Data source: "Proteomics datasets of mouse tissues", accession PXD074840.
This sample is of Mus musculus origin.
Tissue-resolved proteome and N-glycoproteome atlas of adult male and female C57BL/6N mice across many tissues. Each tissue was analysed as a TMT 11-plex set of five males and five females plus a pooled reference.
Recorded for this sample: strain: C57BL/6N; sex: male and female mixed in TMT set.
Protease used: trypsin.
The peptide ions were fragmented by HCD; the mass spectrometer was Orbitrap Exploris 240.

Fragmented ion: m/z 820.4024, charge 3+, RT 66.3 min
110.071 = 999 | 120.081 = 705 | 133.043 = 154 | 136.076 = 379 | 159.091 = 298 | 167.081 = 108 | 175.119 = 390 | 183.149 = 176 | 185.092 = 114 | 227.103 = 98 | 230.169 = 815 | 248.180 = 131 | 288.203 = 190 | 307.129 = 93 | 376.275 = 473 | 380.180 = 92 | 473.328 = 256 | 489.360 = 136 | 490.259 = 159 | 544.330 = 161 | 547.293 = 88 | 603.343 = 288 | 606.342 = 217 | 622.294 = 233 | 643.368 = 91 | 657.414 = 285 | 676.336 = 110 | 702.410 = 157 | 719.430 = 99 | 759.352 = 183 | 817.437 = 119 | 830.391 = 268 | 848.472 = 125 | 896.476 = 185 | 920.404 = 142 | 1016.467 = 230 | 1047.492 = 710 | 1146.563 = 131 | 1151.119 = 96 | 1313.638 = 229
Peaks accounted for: 110.071 imm(H), 120.081 imm(F), 159.091 imm(W), 167.081 PS-H2O internal, 175.119 y1, 185.092 PS internal, 230.169 cleaved tag, 380.180 y6 2+, 490.259 b2, 603.343 b3, 622.294 y5, 702.410 b4, 759.352 y6, 817.437 b5, 830.391 y7, 920.404 y16-NH3 2+, 1016.467 y8, 1047.492 b7, 1146.563 b8, 1313.638 y11
Possible peptides:
1. [TMT6plex]-MEIVDDDVPSLWAHGFQDR (0.99)
Modified residues: a TMT 6/10/11-plex tag on the N-terminus
Chemical formula: C106[13C]4H164N27[15N]O34S
Theoretical neutral mass: 2458.1790 Da
Precursor mass error: +2.6 ppm
Matched intensity: 64%
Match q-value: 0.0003
Protein: Beta-crystallin B3 (Crybb3, Q9JJU9)
Location: 129-147
Measured neutral mass: 2458.185 Da
Stretches of unproven order: M1-E2, P9-L11, G15-D18